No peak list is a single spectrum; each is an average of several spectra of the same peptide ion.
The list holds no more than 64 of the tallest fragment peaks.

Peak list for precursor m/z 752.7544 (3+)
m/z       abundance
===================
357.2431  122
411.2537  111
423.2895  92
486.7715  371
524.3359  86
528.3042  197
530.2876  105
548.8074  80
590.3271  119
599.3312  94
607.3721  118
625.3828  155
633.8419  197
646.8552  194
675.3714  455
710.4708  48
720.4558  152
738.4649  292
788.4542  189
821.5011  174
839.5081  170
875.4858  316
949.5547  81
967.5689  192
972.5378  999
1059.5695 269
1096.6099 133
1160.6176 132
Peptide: LPLVTTLTQETSPSIFGNPIK - confident, 98%
PTMs: none | Molecular formula: C103H170N24O32 | Theoretical neutral mass: 2255.2413 Da
Ions assigned: y3 (357.2431), y5 (528.3042), y6 (675.3714), y7 (788.4542), y8 (875.4858), y9 (972.5378), y9(2+) (486.7715), y10 (1059.5695), y10(2+) (530.2876), y11 (1160.6176), b4 (423.2895), b5 (524.3359), b6 (625.3828), b7 (738.4649), b8 (839.5081), b9 (967.5689), b10 (1096.6099), b6-18 (607.3721), b7-18 (720.4558), b8-18 (821.5011), b9-18 (949.5547), a7 (710.4708), int(PLVT) (411.2537)

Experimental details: The analysed material came from Zea mays. Fragmentation used: CID.